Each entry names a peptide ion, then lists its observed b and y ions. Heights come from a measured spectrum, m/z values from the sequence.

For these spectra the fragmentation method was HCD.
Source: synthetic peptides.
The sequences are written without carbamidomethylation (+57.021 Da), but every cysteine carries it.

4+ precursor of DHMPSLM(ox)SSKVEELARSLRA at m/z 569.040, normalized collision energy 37
[253.093,10000] (b2)|[384.134,3401] (b3)|[393.751,911] (y7^2)|[446.272,368] (y4)|[453.597,437] (y12^3)|[458.272,1054] (y8^2)|[522.793,856] (y9^2)|[531.619,525] (y14^3)
[568.218,415] (b5)|[569.314,1851] (y15^3)|[572.328,2489] (y10^2)|[598.324,942] (y16^3)|[630.675,3906] (y17^3)|[636.375,1345] (y11^2)|[679.891,2219] (y12^2)|[681.302,500] (b6)
[723.407,4045] (y13^2)|[796.925,661] (y14^2)|[853.467,595] (y15^2)|[896.983,608] (y16^2)

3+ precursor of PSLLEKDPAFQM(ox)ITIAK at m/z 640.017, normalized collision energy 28
[147.113,3655] (y1)|[185.092,8496] (b2)|[218.150,3982] (y2)|[298.176,5127] (b3)|[331.234,1490] (y3)|[346.704,352] (y6^2)|[392.216,2639] (b7^2)|[410.733,1541] (y7^2)
[411.260,2448] (b4)|[432.282,2949] (y4)|[440.742,1748] (b8^2)|[476.261,5303] (b9^2)|[484.268,4458] (y8^2)|[540.303,2428] (b5)|[545.366,2515] (y5)|[549.795,4231] (b10^2)
[568.313,6602] (y10^2)|[613.824,2009] (b11^2)|[625.826,1218] (y11^2)|[668.398,958] (b6)|[687.342,2297] (b12^2)|[689.874,2424] (y12^2)|[692.401,4663] (y6)|[743.884,1779] (b13^2)
[754.395,5522] (y13^2)|[783.425,3828] (b7)|[794.408,1572] (b14^2)|[810.937,7544] (y14^2)|[820.460,5337] (y7)|[867.479,8184] (y15^2)|[886.469,379] (b16^2)|[910.995,10000] (y16^2)
[951.515,3005] (b9)|[967.528,4399] (y8)|[1038.565,689] (y9)|[1098.583,981] (b10)|[1135.618,3093] (y10)|[1250.645,1047] (y11)|[1378.740,226] (y12)

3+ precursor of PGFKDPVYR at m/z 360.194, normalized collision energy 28
[155.081,1422] (b2)|[175.119,1450] (y1)|[215.626,296] (b4^2)|[267.655,5122] (y4^2)|[273.140,5254] (b5^2)|[302.150,1035] (b3)|[321.666,1454] (b6^2)|[325.169,218] (y5^2)
[338.182,6016] (y2)|[389.216,877] (y6^2)|[437.251,3271] (y3)|[462.751,184] (y7^2)|[491.261,2175] (y8^2)|[534.303,10000] (y4)|[545.272,924] (b5)|[649.330,1641] (y5)
[777.425,598] (y6)

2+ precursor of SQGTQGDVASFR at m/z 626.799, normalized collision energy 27
[175.119,313] (y1)|[216.098,5127] (b2)|[273.119,1239] (b3)|[322.187,495] (y2)|[374.167,853] (b4)|[409.219,1132] (y3)|[440.220,370] (y8^2)|[480.257,1887] (y4)
[490.743,244] (y9^2)|[502.226,421] (b5)|[519.254,195] (y10^2)|[559.247,57] (b6)|[579.325,1570] (y5)|[583.283,544] (y11^2)|[674.274,175] (b7)|[694.352,943] (y6)
[751.373,6226] (y7)|[773.342,124] (b8)|[844.380,114] (b9)|[879.432,3789] (y8)|[980.480,1799] (y9)|[1037.501,10000] (y10)

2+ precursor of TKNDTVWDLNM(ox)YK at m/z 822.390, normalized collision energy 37
[147.113,6514] (y1)|[230.150,10000] (b2)|[310.176,4258] (y2)|[344.193,2832] (b3)|[457.212,3748] (y3)|[571.254,2761] (y4)|[684.339,3499] (y5)|[799.365,2455] (y6)
[845.415,1570] (b7)|[985.445,3977] (y7)|[1084.513,1896] (y8)

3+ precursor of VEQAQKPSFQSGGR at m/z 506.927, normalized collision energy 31
[175.119,399] (y1)|[188.601,60] (y4^2)|[229.118,3491] (b2)|[232.140,131] (y2)|[252.630,102] (y5^2)|[289.162,870] (y3)|[326.164,87] (y6^2)|[357.177,817] (b3)
[376.194,2947] (y4)|[418.206,1041] (y8^2)|[428.214,316] (b4)|[482.254,2583] (y9^2)|[504.252,1395] (y5)|[508.264,49] (b9^2)|[546.283,578] (y10^2)|[556.273,153] (b5)
[572.293,62] (b10^2)|[581.802,2891] (y11^2)|[645.831,3718] (y12^2)|[651.321,801] (y6)|[710.352,2263] (y13^2)|[738.353,801] (y7)|[835.406,10000] (y8)|[868.452,44] (b8)
[963.501,1061] (y9)|[1015.521,58] (b9)|[1091.559,320] (y10)|[1162.596,108] (y11)

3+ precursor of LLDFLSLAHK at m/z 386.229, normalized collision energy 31
[147.113,1418] (y1)|[227.175,2849] (b2)|[284.172,3635] (y2)|[342.202,5410] (b3)|[355.209,3889] (y3)|[468.293,2708] (y4)|[555.325,10000] (y5)|[668.409,5928] (y6)
[815.477,2206] (y7)

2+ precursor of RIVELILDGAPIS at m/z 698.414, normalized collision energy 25
[106.050,221] (y1)|[219.134,278] (y2)|[316.187,7847] (y3)|[369.261,305] (b3)|[387.224,414] (y4)|[419.281,423] (b7^2)|[498.303,326] (b4)|[505.306,1031] (b9^2)
[540.824,1732] (b10^2)|[559.272,987] (y6)|[589.351,1154] (b11^2)|[611.388,734] (b5)|[672.356,1497] (y7)|[724.472,2766] (b6)|[785.440,296] (y8)|[837.556,2412] (b7)
[952.583,362] (b8)|[1009.604,1213] (b9)|[1080.641,10000] (b10)

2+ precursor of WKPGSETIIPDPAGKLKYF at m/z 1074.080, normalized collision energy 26
[315.182,1031] (b2)|[457.245,576] (y3)|[845.962,686] (b16^2)|[899.462,464] (b8)|[910.009,1663] (b17^2)|[916.993,10000] (y17^2)|[923.535,3672] (y8)|[981.041,445] (y18^2)
[991.541,1707] (b18^2)|[1012.546,1652] (b9)|[1135.615,2308] (y10)|[1224.626,2147] (b11)|[1248.699,699] (y11)|[1832.979,944] (y17)